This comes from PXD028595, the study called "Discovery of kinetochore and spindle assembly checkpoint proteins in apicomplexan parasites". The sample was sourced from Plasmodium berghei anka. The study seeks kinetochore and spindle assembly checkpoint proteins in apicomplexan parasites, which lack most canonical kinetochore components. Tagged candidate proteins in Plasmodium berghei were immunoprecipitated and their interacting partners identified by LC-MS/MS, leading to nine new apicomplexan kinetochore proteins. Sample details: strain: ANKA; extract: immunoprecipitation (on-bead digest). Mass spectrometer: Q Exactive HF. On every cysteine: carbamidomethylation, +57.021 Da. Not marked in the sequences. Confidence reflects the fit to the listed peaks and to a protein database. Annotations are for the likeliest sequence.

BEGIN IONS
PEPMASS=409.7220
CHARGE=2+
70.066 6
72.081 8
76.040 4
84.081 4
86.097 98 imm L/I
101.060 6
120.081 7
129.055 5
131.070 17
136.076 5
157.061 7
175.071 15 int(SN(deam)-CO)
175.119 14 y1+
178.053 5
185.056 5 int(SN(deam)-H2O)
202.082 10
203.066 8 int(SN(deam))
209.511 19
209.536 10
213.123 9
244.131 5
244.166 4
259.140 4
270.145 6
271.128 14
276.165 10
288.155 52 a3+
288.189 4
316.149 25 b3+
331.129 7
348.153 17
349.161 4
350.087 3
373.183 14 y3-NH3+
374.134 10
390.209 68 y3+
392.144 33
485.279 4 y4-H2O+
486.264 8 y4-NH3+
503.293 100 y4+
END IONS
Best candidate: ISN(deam)LSQR (95%)
Molecular formula: C33H59N11O13
Monoisotopic mass: 817.4294 Da
Bond coverage: 3 of 6
Order taken from the database: I1-N3, S5-Q6